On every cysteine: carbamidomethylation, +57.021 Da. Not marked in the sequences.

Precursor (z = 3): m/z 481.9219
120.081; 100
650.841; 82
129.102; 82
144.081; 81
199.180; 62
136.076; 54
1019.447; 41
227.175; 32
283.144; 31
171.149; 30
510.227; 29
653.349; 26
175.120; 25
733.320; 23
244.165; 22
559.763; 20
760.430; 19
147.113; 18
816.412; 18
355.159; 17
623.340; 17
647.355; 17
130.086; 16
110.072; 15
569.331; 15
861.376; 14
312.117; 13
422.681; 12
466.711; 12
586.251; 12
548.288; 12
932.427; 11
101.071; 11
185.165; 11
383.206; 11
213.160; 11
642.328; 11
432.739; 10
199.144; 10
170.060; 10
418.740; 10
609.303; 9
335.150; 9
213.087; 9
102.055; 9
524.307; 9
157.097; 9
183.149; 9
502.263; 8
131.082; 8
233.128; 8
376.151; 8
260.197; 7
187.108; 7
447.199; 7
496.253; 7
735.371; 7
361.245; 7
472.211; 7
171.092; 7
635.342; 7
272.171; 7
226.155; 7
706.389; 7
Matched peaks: 175.12 = y1, 335.15 = y2, 472.21 = y3, 586.25 = y4, 733.32 = y5, 861.38 = y6, 466.71 = y7++, 1019.45 = y8, 510.23 = y8++, 559.76 = y9++, 227.18 = b2, 422.68 = y6-NH3++, 199.18 = a2, 101.07 = immonium Q, 110.07 = immonium H, 120.08 = immonium F
Top candidate: LLVVSAQFNHCR
Confidence: 99%
Modified residues: only the fixed ones | Molecular formula: C63H102N20O17S | Monoisotopic mass: 1442.7453 Da | Error: -1.0 ppm | Backbone bonds with an ion: 10 of 11 | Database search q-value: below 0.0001 | Protein: Peroxisomal membrane protein 11C (Pex11g, Q6P6M5) | Protein's organism: Mus musculus | Residues whose order the peaks leave open: none
Likely co-fragmented peptide: FYEYTLK/2 at m/z 482.24, with 147.11 = y1, 260.20 = y2, 361.25 = y3, 524.31 = y4, 653.35 = y5, 816.41 = y6

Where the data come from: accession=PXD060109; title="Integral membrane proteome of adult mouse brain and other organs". organism=Mus musculus. Sample details: genotype: wild type; material: kidney; extract: integral membrane fraction (carbonate-extracted); time: adult. The digest was prepared with trypsin.